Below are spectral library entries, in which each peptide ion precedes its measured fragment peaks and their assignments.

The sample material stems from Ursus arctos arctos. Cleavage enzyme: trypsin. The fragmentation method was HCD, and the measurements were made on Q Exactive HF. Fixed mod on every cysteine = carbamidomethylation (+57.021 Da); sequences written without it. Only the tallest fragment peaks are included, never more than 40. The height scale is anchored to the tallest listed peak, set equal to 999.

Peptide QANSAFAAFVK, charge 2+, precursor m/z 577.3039
[84.045]=311 immonium Q-NH3,
[84.082]=303 immonium K-NH3,
[86.097]=190,
[87.056]=277 immonium N,
[101.072]=345 a1,
[120.081]=827 immonium F,
[129.103]=532 y1-H2O,
[130.087]=430 y1-NH3,
[136.076]=148,
[147.113]=824 y1,
[154.098]=340,
[155.082]=722,
[172.108]=650 a2,
[182.093]=427 b2-H2O,
[183.077]=438 b2-NH3,
[200.103]=372 b2,
[202.083]=182 int. NS,
[219.113]=248 int. AF,
[246.182]=598 y2,
[290.150]=489 int. AFA,
[296.136]=131 b3-H2O,
[297.119]=452 b3-NH3,
[356.157]=126,
[366.141]=822,
[384.152]=282 b4-NH3,
[393.250]=501 y3,
[410.168]=306,
[437.177]=185,
[464.288]=458 y4,
[535.325]=700 y5,
[568.300]=539 precursor-H2O++,
[601.274]=180 b6-H2O,
[672.312]=345 b7-H2O,
[673.306]=135,
[682.394]=999 y6,
[743.348]=630 b8-H2O,
[753.431]=450 y7,
[840.464]=307 y8,
[890.417]=375 b9-H2O,
[954.507]=367 y9
Match confidence: 0.99

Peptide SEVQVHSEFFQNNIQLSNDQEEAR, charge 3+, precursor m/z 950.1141
[217.082]=205 b2,
[235.107]=156,
[260.197]=217,
[494.299]=178,
[632.302]=259 y5,
[680.338]=150 b6,
[747.332]=142 y6,
[774.348]=145,
[827.427]=147,
[830.389]=135 b14++,
[861.369]=258 y7,
[868.487]=151,
[869.483]=240,
[870.481]=256,
[896.419]=162 b8,
[940.489]=194,
[940.989]=348,
[948.403]=999 y8,
[969.440]=154,
[1043.481]=361 b9,
[1061.487]=786 y9,
[1088.577]=167,
[1136.544]=207,
[1137.533]=143,
[1171.542]=182 y10-H2O,
[1172.530]=447 b10-H2O,
[1189.549]=738 y10,
[1302.640]=202 y11,
[1318.614]=202 b11,
[1404.677]=289,
[1405.679]=303,
[1444.510]=181,
[1445.510]=181,
[1475.720]=181,
[1476.717]=217,
[1512.839]=173,
[1513.876]=161,
[1638.770]=245,
[1639.778]=358,
[1752.877]=147
Match confidence: 0.99

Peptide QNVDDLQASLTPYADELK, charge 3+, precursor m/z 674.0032
[147.113]=106 y1,
[159.092]=109,
[201.124]=107 int. SL,
[225.099]=98 b2-H2O,
[226.083]=116 b2-NH3,
[233.130]=149 int. PY-CO,
[243.109]=98 b2,
[244.167]=86,
[260.198]=122 y2,
[261.124]=119 int. PY,
[297.156]=107,
[302.198]=117,
[325.151]=109 b3-NH3,
[332.161]=99 int. PYA,
[342.178]=84 b3,
[389.239]=79 y3,
[407.193]=117,
[418.215]=179 y7++,
[447.187]=172 int. PYAD,
[504.271]=113 y4,
[554.219]=224 b5-H2O,
[555.209]=186 b5-NH3,
[572.229]=331 b5,
[575.307]=199 y5,
[576.225]=174,
[667.307]=137 b6-H2O,
[668.294]=153 b6-NH3,
[685.317]=173 b6,
[689.311]=80 int. PYADEL,
[738.371]=223 y6,
[813.376]=104 b7,
[835.423]=999 y7,
[936.467]=396 y8,
[953.439]=162 b9-H2O,
[954.429]=91,
[971.443]=76 b9,
[1049.544]=87 y9,
[1118.566]=77 y10-H2O,
[1136.584]=113 y10,
[1207.623]=115 y11
Match confidence: 0.99

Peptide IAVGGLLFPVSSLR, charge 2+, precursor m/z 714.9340
[120.081]=48 immonium F,
[143.118]=67 int. AV-CO,
[157.134]=200 a2,
[171.113]=50 int. AV,
[175.119]=106 y1,
[185.129]=539 b2,
[197.129]=40 int. PV,
[214.119]=75 int. VGG,
[228.135]=146 int. AVG,
[239.176]=82,
[253.191]=42,
[284.196]=69 b3,
[285.157]=47 int. AVGG,
[299.171]=145,
[299.208]=109,
[313.223]=62 a4,
[327.203]=71 int. VGGL,
[341.219]=142 b4,
[353.220]=61,
[370.245]=100 a5,
[384.261]=43,
[395.266]=61,
[398.240]=136 b5,
[412.248]=116,
[440.288]=50,
[462.267]=51 y4,
[466.307]=70,
[483.329]=109 a6,
[488.287]=45,
[511.325]=118 b6,
[641.364]=84 y6-NH3,
[658.389]=999 y6,
[788.431]=43 y7-NH3,
[805.458]=895 y7,
[918.542]=748 y8,
[1031.627]=152 y9,
[1088.647]=248 y10,
[1145.669]=784 y11,
[1244.738]=210 y12,
[1315.773]=55 y13
Match confidence: 0.99